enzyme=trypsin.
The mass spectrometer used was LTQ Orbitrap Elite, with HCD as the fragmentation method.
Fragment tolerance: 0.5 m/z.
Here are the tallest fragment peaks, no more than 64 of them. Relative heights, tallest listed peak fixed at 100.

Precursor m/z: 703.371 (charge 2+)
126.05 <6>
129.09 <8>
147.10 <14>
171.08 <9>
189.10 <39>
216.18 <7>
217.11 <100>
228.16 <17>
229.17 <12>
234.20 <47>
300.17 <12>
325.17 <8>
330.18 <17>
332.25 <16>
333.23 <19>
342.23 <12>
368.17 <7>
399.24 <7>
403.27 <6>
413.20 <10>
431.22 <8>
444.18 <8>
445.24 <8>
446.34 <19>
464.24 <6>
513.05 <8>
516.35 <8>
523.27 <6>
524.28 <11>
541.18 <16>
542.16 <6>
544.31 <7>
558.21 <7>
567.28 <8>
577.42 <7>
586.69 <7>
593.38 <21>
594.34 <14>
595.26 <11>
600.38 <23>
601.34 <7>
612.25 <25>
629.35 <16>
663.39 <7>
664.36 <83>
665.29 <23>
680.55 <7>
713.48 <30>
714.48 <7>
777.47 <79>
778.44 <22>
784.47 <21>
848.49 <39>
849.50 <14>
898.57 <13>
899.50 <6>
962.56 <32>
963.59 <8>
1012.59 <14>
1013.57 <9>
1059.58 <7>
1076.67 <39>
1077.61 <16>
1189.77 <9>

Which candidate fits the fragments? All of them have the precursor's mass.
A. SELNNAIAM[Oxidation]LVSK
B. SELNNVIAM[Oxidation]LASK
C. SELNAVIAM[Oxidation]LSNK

A: SELNNAIAM[Oxidation]LVSK. Matched b and y ions per candidate: 18 for A, 11 for B and 9 for C.

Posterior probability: 99%
What each peak is: y1-H2O = 129.09; y1 = 147.10; a2 = 189.10; y2-H2O = 216.18; b2 = 217.11; y2 = 234.20; b3 = 330.18; y3 = 333.23; b4 = 444.18; y4 = 446.34; b5-NH3 = 541.18; b5-NH3+i = 542.16; b5 = 558.21; y5 = 593.38; b6-NH3 = 612.25; b6 = 629.35; y6 = 664.36; y6+i = 665.29; y7 = 777.47; y7+i = 778.44; y8 = 848.49; y8+i = 849.50; y9 = 962.56; y9+i = 963.59; y10-NH3 = 1059.58; y10 = 1076.67; y10+i = 1077.61; y11 = 1189.77